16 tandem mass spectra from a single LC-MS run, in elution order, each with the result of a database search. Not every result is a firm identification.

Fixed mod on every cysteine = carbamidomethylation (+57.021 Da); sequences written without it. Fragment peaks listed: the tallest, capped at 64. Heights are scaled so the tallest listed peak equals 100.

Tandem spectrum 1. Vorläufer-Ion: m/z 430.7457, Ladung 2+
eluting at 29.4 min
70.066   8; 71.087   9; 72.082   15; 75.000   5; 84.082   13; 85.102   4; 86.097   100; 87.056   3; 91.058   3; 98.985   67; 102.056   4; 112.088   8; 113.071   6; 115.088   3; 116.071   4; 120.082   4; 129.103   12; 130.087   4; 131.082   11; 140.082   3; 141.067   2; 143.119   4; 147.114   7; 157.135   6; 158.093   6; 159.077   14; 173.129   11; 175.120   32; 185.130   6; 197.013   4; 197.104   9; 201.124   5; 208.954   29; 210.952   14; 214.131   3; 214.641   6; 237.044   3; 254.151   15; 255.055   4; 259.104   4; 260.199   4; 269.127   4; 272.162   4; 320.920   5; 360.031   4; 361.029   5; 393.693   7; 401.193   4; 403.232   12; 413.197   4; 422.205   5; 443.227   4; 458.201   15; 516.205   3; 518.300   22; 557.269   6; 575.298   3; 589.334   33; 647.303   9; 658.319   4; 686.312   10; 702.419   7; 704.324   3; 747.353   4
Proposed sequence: ASLAGSNLK, secure, 99%
Error: +0.6 ppm
Precursor neutral mass: 859.477 Da
Fragment ions: 84.08 imm K-17 | 86.10 imm L/I | 87.06 imm N | 129.10 y1-18 | 130.09 y1-17 | 131.08 a2 | 141.07 b2-18 | 147.11 y1 | 159.08 b2 | 254.15 b3-18 | 259.10 int. GSN | 260.20 y2 | 272.16 b3 | 518.30 y5 | 589.33 y6 | 702.42 y7

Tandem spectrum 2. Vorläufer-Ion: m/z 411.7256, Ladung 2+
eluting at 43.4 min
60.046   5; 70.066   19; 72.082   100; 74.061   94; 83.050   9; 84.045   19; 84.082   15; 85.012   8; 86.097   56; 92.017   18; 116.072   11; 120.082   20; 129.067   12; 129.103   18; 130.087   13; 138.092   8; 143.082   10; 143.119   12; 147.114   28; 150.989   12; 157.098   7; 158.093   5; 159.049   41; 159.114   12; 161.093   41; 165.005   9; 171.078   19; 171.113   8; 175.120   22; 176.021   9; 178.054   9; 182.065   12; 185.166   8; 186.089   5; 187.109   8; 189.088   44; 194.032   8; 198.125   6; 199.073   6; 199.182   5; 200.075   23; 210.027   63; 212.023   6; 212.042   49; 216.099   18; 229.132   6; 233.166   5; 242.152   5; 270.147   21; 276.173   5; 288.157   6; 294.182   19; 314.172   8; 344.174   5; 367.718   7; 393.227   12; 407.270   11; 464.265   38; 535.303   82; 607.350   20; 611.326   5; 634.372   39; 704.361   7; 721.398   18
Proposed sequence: TSVAAFAR, secure, 99%
Error: -3.5 ppm
Precursor neutral mass: 821.437 Da
Fragment ions: 60.05 imm S | 72.08 imm V | 74.06 a1 | 120.08 imm F | 143.08 int. AA | 143.12 int. VA-28 | 158.09 y1-17 | 159.11 int. SV-28 | 161.09 a2 | 171.08 b2-18 | 171.11 int. VA | 175.12 y1 | 187.11 int. SV | 189.09 b2 | 229.13 y2-17 | 242.15 int. VAA | 270.15 b3-18 | 288.16 b3 | 393.23 y3 | 464.27 y4 | 535.30 y5 | 634.37 y6 | 721.40 y7

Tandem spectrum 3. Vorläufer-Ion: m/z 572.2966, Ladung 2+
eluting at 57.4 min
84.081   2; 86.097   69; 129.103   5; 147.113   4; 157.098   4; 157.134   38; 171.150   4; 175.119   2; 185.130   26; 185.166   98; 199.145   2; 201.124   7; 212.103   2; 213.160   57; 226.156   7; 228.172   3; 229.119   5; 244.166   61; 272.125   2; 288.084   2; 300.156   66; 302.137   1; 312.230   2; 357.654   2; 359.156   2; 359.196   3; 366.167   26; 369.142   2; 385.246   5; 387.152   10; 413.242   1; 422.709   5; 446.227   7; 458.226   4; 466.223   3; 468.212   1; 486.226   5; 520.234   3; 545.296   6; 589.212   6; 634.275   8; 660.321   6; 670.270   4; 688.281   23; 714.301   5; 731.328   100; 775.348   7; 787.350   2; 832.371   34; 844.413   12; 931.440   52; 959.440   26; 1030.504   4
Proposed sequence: LVVGDDVSDPK, secure, 99%
Error: -2.9 ppm
Precursor neutral mass: 1142.579 Da
Fragment ions: 84.08 imm K-17 | 86.10 imm L/I | 129.10 y1-18 | 147.11 y1 | 157.10 int. VG | 171.15 int. VV-28 | 185.17 a2 | 199.15 int. VV | 213.16 b2 | 226.16 y2-18 | 244.17 y2 | 272.13 int. VGD | 288.08 int. GDD | 302.14 int. DVS | 312.23 b3 | 359.20 y3 | 387.15 int. VGDD | 446.23 y4 | 466.22 y9(2+) | 545.30 y5 | 660.32 y6 | 775.35 y7 | 832.37 y8 | 931.44 y9 | 1030.50 y10
Another precursor seems to contribute: ALDLPNCNAR/2 at m/z 572.28, with 175.12 y1 | 185.13 b2 | 300.16 b3 | 413.24 b4 | 520.23 y4 | 634.28 y5 | 731.33 y6 | 844.41 y7 | 959.44 y8

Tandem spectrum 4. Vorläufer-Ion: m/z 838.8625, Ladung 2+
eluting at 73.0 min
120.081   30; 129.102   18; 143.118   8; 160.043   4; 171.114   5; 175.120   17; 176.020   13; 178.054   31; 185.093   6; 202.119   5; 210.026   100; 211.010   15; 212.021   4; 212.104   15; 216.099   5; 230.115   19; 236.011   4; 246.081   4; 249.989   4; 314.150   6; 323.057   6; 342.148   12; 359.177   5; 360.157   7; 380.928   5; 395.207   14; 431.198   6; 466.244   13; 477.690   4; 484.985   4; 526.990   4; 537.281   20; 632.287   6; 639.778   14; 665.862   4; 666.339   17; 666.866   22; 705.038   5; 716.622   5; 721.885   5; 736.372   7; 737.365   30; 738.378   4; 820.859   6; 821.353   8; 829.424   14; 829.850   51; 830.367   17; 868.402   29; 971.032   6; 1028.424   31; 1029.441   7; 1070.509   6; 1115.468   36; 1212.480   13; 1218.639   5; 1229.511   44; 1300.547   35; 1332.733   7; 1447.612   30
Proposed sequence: QTFANSCMAEAAGYR, secure, 99%
Error: +1.3 ppm
Precursor neutral mass: 1675.710 Da
Fragment ions: 120.08 imm F | 175.12 y1 | 202.12 a2 | 212.10 b2-18 | 230.12 b2 | 359.18 b3-18 | 360.16 b3-17 | 395.21 y3 | 431.20 b4-17 | 466.24 y4 | 537.28 y5 | 737.37 y7 | 868.40 y8 | 1028.42 y9 | 1115.47 y10 | 1212.48 y11-17 | 1229.51 y11 | 1300.55 y12 | 1447.61 y13

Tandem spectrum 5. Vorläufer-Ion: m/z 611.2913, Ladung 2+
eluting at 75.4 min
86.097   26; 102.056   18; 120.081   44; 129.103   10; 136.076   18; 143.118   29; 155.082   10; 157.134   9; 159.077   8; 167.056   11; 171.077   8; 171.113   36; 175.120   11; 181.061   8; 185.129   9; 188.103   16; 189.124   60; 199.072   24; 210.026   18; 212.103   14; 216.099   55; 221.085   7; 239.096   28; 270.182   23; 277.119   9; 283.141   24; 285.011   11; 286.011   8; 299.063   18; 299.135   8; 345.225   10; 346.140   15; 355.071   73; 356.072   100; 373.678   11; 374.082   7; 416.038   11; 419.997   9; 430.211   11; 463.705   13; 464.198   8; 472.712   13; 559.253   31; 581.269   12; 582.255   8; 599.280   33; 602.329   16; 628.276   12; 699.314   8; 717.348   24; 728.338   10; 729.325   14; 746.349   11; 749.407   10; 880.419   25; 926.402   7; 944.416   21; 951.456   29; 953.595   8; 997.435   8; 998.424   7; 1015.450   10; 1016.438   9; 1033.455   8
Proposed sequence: NTTPNAFESAVA, probable, 90%
Error: +0.6 ppm
Precursor neutral mass: 1220.568 Da
Fragment ions: 102.06 imm E | 120.08 imm F | 171.11 y2-18 | 188.10 a2 | 189.12 y2 | 199.07 b2-17 | 216.10 b2 | 283.14 int. PNA | 299.14 b3-18 | 430.21 int. PNAF | 559.25 int. PNAFE | 581.27 b6-18 | 582.26 b6-17 | 599.28 b6 | 728.34 b7-18 | 729.33 b7-17 | 746.35 b7 | 944.42 b9-18 | 1015.45 b10-18 | 1016.44 b10-17 | 1033.46 b10

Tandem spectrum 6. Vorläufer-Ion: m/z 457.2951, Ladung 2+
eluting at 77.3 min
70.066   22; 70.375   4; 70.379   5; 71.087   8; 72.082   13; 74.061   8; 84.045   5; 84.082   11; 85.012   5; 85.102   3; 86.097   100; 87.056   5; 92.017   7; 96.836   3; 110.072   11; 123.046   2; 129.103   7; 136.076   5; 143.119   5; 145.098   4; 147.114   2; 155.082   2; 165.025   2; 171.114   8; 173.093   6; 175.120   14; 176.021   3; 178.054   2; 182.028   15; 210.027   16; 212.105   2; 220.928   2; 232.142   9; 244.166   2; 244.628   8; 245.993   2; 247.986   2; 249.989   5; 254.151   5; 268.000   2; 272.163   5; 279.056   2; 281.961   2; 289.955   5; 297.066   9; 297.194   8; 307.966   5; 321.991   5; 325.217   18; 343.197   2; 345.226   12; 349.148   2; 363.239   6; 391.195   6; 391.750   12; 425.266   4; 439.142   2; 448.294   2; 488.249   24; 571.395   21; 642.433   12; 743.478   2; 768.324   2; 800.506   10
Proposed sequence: LGTAILLGR, probable, 90%; alternatively LGTALLLGR, outside chance, 10%
These differ only by I and L, which have the same mass.
Error: -0.0 ppm
Precursor neutral mass: 912.576 Da
Fragment ions, taking the likeliest candidate: 74.06 imm T | 86.10 imm L/I | 143.12 a2 | 145.10 int. TA-28 | 155.08 int. TA-18 | 171.11 b2 | 173.09 int. TA | 175.12 y1 | 232.14 y2 | 244.17 a3 | 254.15 b3-18 | 272.16 b3 | 343.20 b4 | 345.23 y3 | 363.24 y7-18(2+) | 391.75 y8-18(2+) | 448.29 parent-18(2+) | 571.40 y5 | 642.43 y6 | 743.48 y7 | 800.51 y8

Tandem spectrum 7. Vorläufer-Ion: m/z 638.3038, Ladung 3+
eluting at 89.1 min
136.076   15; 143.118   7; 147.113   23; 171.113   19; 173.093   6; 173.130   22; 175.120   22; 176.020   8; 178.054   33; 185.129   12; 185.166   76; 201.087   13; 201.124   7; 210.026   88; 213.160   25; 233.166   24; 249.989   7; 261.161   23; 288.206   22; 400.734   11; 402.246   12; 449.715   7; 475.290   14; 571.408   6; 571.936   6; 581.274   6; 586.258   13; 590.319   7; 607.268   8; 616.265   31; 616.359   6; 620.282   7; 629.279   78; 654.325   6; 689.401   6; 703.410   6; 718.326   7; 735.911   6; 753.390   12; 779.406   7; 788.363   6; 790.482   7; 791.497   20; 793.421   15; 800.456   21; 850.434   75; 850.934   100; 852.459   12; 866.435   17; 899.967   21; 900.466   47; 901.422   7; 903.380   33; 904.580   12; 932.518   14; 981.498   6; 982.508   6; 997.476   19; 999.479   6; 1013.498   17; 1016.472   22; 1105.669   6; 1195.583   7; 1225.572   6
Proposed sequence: SIHDQHPTMSYVDLNR, probable, 90%
Error: -0.1 ppm
Precursor neutral mass: 1911.890 Da
Fragment ions: 136.08 imm Y | 173.13 a2 | 175.12 y1 | 201.12 b2 | 402.25 y3 | 449.72 b8-18(2+) | 581.27 b5 | 718.33 b6 | 779.41 y6 | 788.36 y13(2+) | 866.44 y7 | 997.48 y8 | 1195.58 y10

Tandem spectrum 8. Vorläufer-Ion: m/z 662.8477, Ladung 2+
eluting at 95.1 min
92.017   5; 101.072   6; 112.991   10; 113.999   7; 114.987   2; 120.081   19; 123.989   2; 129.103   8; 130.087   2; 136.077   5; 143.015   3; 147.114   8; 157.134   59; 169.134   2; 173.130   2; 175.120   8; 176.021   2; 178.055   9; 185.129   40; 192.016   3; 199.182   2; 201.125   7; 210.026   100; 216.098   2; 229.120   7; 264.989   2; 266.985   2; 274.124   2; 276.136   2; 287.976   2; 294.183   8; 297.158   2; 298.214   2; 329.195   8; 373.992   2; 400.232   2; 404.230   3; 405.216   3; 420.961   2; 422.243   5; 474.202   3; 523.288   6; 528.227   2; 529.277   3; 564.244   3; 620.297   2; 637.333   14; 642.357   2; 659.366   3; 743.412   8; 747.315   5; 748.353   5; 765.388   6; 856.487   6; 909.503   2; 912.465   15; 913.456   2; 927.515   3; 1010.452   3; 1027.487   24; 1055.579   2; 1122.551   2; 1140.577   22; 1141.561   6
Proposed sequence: AILDFQNTQFK, favoured, 70%; alternatively AIIDFQNTQFK, outside chance, 25%
These differ only by I and L, which have the same mass.
Precursor neutral mass: 1323.681 Da
Fragment ions, taking the likeliest candidate: 101.07 imm Q | 120.08 imm F | 129.10 y1-18 | 130.09 y1-17 | 147.11 y1 | 157.13 a2 | 185.13 b2 | 201.13 int. LD-28 | 216.10 int. NT | 229.12 int. LD | 276.14 int. FQ | 294.18 y2 | 298.21 b3 | 404.23 y3-18 | 405.22 y3-17 | 422.24 y3 | 523.29 y4 | 637.33 y5 | 765.39 y6 | 912.47 y7 | 1027.49 y8 | 1140.58 y9

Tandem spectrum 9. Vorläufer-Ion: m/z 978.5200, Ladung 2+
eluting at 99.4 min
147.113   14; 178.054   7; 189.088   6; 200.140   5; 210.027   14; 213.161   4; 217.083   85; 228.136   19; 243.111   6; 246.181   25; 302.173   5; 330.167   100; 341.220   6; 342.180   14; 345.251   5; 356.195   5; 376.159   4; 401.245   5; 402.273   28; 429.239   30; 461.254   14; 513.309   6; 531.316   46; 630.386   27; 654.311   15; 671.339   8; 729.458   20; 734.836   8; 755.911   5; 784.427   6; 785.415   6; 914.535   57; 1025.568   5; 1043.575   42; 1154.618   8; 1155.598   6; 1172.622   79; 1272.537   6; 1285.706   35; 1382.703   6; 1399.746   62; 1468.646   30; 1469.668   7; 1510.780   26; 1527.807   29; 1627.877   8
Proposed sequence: SEIVQNLEEGQVVEGVVK, secure, 99%
Error: +2.2 ppm
Precursor neutral mass: 1955.025 Da
Fragment ions: 147.11 y1 | 189.09 a2 | 200.14 int. VQ-28 | 213.16 int. IV | 217.08 b2 | 228.14 int. VQ | 243.11 int. QN | 246.18 y2 | 302.17 a3 | 330.17 b3 | 341.22 int. IVQ | 342.18 int. VQN | 345.25 y3 | 356.20 int. QNL | 402.27 y4 | 429.24 b4 | 513.31 y5-18 | 531.32 y5 | 630.39 y6 | 654.31 b6-17 | 671.34 b6 | 729.46 y7 | 784.43 b7 | 914.54 y9 | 1025.57 y10-18 | 1043.58 y10 | 1154.62 y11-18 | 1155.60 y11-17 | 1172.62 y11 | 1285.71 y12 | 1399.75 y13 | 1510.78 y14-17 | 1527.81 y14

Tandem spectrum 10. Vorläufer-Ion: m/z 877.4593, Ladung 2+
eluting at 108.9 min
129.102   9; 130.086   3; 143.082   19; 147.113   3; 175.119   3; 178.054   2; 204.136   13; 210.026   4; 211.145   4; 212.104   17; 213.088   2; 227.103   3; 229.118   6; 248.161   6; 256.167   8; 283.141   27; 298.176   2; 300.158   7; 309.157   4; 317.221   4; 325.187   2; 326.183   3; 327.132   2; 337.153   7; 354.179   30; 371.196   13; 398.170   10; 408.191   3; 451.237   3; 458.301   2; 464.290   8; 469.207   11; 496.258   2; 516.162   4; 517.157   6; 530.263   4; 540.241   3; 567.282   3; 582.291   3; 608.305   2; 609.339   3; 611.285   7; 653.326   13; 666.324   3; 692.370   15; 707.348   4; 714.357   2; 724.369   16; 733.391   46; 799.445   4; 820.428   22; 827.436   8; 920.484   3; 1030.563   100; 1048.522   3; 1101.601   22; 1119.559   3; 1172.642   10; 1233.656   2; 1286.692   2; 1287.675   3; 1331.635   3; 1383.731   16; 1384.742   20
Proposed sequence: AALDPNAAPLSPGDFIGK, secure, 99%
Error: -0.3 ppm
Precursor neutral mass: 1752.904 Da
Fragment ions: 129.10 y1-18 | 130.09 y1-17 | 143.08 b2 | 147.11 y1 | 204.14 y2 | 211.15 int. PL | 212.10 int. PN | 213.09 int. DP | 229.12 int. LD | 256.17 b3 | 283.14 int. PNA | 298.18 int. PLS | 300.16 int. ALD | 317.22 y3 | 327.13 int. DPN | 354.18 int. PNAA | 371.20 b4 | 398.17 int. DPNA | 464.29 y4 | 530.26 int. PGDFI | 567.28 int. PLSPGD | 582.29 b6 | 653.33 b7 | 692.37 y14(2+) | 707.35 b8-17 | 724.37 b8 | 733.39 y7 | 820.43 y8 | 1030.56 y10 | 1101.60 y11 | 1172.64 y12 | 1286.69 y13 | 1383.73 y14 | 1384.74 y14 isotope

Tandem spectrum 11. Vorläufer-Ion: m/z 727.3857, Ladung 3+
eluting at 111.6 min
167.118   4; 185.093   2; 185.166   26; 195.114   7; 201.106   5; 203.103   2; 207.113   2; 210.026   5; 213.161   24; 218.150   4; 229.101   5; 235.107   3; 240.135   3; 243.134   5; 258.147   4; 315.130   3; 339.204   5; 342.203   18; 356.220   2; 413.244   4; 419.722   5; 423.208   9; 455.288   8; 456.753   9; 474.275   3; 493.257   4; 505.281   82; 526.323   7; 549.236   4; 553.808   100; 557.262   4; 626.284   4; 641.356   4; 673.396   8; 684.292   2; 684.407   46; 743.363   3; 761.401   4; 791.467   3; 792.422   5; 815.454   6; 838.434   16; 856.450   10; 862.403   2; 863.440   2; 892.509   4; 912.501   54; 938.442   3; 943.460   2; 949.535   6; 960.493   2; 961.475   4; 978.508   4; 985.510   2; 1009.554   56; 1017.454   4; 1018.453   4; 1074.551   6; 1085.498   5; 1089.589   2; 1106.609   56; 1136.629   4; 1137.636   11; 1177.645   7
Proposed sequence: VIEIADQSFAPPPMPLQQAK, secure, 99%
Error: +0.2 ppm
Precursor neutral mass: 2179.135 Da
Fragment ions: 167.12 int. PP-28 | 185.17 a2 | 195.11 int. PP | 201.11 int. PM-28 | 207.11 int. SF-28 | 213.16 b2 | 218.15 y2 | 229.10 int. PM | 235.11 int. SF | 243.13 int. IE | 315.13 int. ADQ | 339.20 int. PLQ | 342.20 b3 | 356.22 int. IEI | 423.21 int. PPPM | 455.29 b4 | 456.75 y8(2+) | 505.28 y9(2+) | 526.32 b5 | 553.81 y10(2+) | 641.36 b6 | 684.41 y6 | 761.40 y14-18(2+) | 815.45 y7 | 838.43 b8-18 | 856.45 b8 | 863.44 y16(2+) | 912.50 y8 | 985.51 b9-18 | 1009.55 y9 | 1074.55 b10 | 1089.59 y10-17 | 1106.61 y10 | 1177.65 y11

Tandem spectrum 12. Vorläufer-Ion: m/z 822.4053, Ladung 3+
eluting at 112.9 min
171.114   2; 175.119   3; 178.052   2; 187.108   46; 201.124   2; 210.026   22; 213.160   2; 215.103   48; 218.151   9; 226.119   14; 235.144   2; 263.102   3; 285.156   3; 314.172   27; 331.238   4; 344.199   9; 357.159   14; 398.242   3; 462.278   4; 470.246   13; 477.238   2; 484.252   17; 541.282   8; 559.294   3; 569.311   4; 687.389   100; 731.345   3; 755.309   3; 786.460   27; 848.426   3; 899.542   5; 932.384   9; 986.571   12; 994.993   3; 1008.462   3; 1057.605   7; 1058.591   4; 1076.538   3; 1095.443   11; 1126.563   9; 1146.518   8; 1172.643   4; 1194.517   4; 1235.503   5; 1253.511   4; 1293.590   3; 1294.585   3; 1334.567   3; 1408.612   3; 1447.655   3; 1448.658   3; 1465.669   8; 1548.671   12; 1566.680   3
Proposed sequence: DVVYTESHTNFDASLVPQMIAK, secure, 99%
Error: -0.1 ppm
Precursor neutral mass: 2464.194 Da
Fragment ions: 187.11 a2 | 201.12 y2-17 | 213.16 int. LV | 215.10 b2 | 218.15 y2 | 226.12 int. PQ | 263.10 int. FD | 314.17 b3 | 331.24 y3 | 344.20 y6(2+) | 357.16 int. PQM | 462.28 y4 | 470.25 int. PQMI | 477.24 b4 | 541.28 int. PQMIA | 687.39 y6 | 786.46 y7 | 899.54 y8 | 986.57 y9 | 994.99 y18(2+) | 1057.61 y10 | 1076.54 y19(2+) | 1146.52 b10 | 1172.64 y11 | 1293.59 b11 | 1294.59 b11 isotope | 1408.61 b12 | 1548.67 b14-18 | 1566.68 b14

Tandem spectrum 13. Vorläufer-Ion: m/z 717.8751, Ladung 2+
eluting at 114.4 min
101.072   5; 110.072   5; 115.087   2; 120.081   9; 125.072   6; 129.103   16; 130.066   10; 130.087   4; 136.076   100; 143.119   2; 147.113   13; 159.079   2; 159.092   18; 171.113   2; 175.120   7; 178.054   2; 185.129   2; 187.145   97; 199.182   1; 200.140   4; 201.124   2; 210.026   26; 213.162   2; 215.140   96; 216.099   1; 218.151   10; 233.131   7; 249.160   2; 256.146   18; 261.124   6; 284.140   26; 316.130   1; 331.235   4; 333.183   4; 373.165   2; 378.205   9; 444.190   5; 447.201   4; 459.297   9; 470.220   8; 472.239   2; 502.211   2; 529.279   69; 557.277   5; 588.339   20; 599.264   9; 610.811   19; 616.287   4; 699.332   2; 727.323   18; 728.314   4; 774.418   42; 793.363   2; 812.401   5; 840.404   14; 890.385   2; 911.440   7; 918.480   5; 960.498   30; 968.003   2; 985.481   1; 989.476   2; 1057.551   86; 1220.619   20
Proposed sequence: TLYPWWEQIAK, secure, 99%
Error: +0.9 ppm
Precursor neutral mass: 1433.736 Da
Fragment ions: 101.07 imm Q | 129.10 y1-18 | 130.09 y1-17 | 136.08 imm Y | 147.11 y1 | 159.09 imm W | 185.13 int. IA | 187.15 a2 | 200.14 y2-18 | 201.12 y2-17 | 215.14 b2 | 218.15 y2 | 233.13 int. YP-28 | 256.15 int. PW-28 | 261.12 int. YP | 284.14 int. PW | 316.13 int. WE | 331.24 y3 | 373.17 int. WW | 378.21 b3 | 444.19 int. WEQ | 459.30 y4 | 470.22 int. PWW | 472.24 y7-17(2+) | 502.21 int. WWE | 529.28 y8(2+) | 557.28 int. WEQI | 588.34 y5 | 599.26 int. PWWE | 610.81 y9(2+) | 727.32 int. PWWEQ | 774.42 y6 | 840.40 int. PWWEQI | 960.50 y7 | 1057.55 y8 | 1220.62 y9

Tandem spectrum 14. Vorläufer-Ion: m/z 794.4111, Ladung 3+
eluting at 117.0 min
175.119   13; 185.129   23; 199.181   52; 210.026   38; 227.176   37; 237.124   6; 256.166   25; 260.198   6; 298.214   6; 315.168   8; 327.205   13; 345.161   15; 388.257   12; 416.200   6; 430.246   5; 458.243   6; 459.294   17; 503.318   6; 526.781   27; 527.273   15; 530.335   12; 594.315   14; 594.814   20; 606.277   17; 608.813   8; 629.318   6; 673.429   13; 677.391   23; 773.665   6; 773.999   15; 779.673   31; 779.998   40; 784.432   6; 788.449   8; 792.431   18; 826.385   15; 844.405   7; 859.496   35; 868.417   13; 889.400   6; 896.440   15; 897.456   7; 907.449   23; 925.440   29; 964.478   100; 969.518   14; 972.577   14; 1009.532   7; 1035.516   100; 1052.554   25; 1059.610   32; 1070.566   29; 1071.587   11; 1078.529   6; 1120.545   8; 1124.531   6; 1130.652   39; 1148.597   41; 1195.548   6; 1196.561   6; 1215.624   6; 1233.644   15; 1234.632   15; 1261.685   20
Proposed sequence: ILADKGWANTYLAGDDFAAQLK, secure, 99%
Error: +2.2 ppm
Precursor neutral mass: 2380.211 Da
Fragment ions: 185.13 int. LA | 199.18 a2 | 227.18 b2 | 260.20 y2 | 298.21 b3 | 315.17 int. ADK | 388.26 y3 | 459.29 y4 | 526.78 b10-18(2+) | 527.27 b10-17(2+) | 530.34 y5 | 608.81 b11-17(2+) | 784.43 b7 | 792.43 y7 | 844.41 b16-17(2+) | 907.45 y8 | 964.48 y9 | 969.52 b9 | 1035.52 y10 | 1052.55 b10-18 | 1070.57 b10 | 1148.60 y11 | 1215.62 b11-18 | 1233.64 b11

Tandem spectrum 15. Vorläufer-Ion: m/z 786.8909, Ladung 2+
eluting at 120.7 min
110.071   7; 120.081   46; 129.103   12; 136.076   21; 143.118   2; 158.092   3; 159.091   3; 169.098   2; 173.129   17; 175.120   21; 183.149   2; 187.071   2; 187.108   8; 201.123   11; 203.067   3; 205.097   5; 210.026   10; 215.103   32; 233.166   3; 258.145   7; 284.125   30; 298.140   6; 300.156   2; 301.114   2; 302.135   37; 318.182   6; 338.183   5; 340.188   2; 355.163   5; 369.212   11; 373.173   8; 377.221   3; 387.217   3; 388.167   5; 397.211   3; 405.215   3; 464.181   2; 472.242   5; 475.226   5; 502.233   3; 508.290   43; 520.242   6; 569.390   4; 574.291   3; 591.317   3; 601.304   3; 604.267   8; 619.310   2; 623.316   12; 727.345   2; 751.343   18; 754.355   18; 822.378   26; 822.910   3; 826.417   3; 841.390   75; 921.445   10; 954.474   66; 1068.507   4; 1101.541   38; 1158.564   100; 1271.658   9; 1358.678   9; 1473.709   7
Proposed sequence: VDSLGFLSMDGLYR, secure, 99%
Error: +1.2 ppm
Precursor neutral mass: 1571.767 Da
Fragment ions: 120.08 imm F | 136.08 imm Y | 158.09 y1-17 | 173.13 int. SL-28 | 175.12 y1 | 187.11 a2 | 201.12 int. SL | 203.07 int. DS | 205.10 int. GF | 215.10 b2 | 258.15 int. SLG | 284.13 b3-18 | 302.14 b3 | 318.18 int. LGF | 338.18 y2 | 373.17 int. DSLG | 397.21 b4-18 | 405.22 int. SLGF | 472.24 b5 | 508.29 y4 | 591.32 a6 | 601.30 b6-18 | 619.31 b6 | 623.32 y5 | 754.36 y6 | 841.39 y7 | 954.47 y8 | 1101.54 y9 | 1158.56 y10 | 1271.66 y11 | 1358.68 y12 | 1473.71 y13

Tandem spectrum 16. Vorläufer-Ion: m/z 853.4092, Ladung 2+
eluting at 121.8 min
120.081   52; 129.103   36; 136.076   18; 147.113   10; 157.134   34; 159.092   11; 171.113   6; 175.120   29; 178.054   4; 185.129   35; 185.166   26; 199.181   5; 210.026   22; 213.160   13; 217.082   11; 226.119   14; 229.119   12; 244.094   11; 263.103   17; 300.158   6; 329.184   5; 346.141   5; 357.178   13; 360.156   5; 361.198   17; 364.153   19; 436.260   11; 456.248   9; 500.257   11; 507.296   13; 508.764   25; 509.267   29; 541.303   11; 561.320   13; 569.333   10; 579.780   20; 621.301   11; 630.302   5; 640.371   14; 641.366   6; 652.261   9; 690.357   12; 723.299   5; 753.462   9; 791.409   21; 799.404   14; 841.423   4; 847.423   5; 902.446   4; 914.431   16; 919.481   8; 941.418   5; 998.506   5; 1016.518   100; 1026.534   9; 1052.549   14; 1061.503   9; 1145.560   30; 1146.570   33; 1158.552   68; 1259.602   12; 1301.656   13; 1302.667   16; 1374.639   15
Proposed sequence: ALFDTPFDYEAFAAK, secure, 99%
Error: +0.2 ppm
Precursor neutral mass: 1704.804 Da
Fragment ions: 120.08 imm F | 129.10 y1-18 | 136.08 imm Y | 147.11 y1 | 157.13 a2 | 185.13 b2 | 346.14 int. FDT-18 | 360.16 int. PFD | 364.15 int. FDT | 436.26 y4 | 507.30 y5 | 579.78 y10(2+) | 621.30 y11-18(2+) | 630.30 y11(2+) | 652.26 int. PFDYE | 723.30 int. PFDYEA | 799.40 y7 | 914.43 y8 | 1061.50 y9 | 1158.55 y10 | 1259.60 y11 | 1374.64 y12

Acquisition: Digested with trypsin. Instrument of acquisition: Q Exactive.